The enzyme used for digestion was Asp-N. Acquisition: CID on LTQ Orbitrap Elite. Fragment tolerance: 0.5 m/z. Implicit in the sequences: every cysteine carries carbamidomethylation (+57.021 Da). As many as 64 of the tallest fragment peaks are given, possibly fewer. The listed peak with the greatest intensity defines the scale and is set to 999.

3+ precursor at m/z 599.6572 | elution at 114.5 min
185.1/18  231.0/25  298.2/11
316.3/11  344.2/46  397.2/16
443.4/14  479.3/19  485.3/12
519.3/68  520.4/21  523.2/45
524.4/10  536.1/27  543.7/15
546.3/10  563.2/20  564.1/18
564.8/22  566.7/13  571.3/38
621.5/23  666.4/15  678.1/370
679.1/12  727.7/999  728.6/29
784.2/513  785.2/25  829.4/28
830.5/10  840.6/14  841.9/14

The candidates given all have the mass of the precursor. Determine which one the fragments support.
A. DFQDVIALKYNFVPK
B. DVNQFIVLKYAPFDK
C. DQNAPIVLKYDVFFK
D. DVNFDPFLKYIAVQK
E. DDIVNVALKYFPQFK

Pick E, DDIVNVALKYFPQFK. Series b and y, matched ions: 2 for A, 1 for B, 2 for C, 1 for D and 15 for E.

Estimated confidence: 99%
Peak assignments: [(231.0, "b_2"), (344.2, "b_3"), (519.3, "y_4"), (520.4, "y_4 isotope"), (523.2, "y_13+++"), (536.1, "y_8++"), (571.3, "y_9++"), (678.1, "y_11++"), (727.7, "y_12++"), (784.2, "y_13++"), (829.4, "y_6"), (830.5, "y_6 isotope")]